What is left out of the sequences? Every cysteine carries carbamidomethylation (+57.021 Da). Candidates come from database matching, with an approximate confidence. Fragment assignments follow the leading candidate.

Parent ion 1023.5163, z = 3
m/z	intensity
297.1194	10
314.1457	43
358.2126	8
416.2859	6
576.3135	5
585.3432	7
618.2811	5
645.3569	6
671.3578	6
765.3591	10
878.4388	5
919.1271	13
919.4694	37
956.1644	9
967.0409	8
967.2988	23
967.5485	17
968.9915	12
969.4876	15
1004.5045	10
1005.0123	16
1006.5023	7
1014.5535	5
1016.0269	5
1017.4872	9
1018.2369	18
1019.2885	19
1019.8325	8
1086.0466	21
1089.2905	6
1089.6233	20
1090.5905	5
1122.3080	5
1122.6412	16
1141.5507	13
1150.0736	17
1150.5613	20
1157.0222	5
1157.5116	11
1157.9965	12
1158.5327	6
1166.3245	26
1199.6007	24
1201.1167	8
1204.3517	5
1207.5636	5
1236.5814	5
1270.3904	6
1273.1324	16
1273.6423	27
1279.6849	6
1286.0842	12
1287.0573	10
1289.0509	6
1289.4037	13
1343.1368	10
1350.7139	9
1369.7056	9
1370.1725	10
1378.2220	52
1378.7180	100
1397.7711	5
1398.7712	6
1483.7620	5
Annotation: {"645.3569": "y6", "1279.6849": "y12", "1350.7139": "y13", "968.9915": "y19++", "1004.5045": "y20++", "1086.0466": "y21++", "1150.0736": "y22++", "1199.6007": "y23++", "1273.1324": "y24++", "1378.2220": "y26++", "314.1457": "b3", "671.3578": "b6", "1141.5507": "y22-NH3++", "1369.7056": "y26-NH3++", "297.1194": "b3-NH3", "358.2126": "PLF internal", "585.3432": "PLFVQ internal", "969.4876": "y19++ M+1", "1005.0123": "y20++ M+1", "1273.6423": "y24++ M+1", "1378.7180": "y26++ M+1"}
Possible identities: {"NAQPLFVQYAGGQCAIAHNGNLVNAAELK": 0.90}
Precursor error: -0.9 ppm
Explained intensity: 49%
Bonds covered: 10 of 28
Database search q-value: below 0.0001
Protein: Amidophosphoribosyltransferase (purF, Q1DDB0)
Residues: 100-128
Species: Myxococcus xanthus
Observed mass: 3067.527 Da
Order taken from the database: N1-Q3, P4-L5, G11-I16, H18-V23, N24-K29

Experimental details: The sample under study is from Myxococcus xanthus DK 1622. Sample conditions: strain: DK1622 background; material: cells. Cleaved with trypsin. MS2 spectra: HCD, acquired on Orbitrap Exploris 480.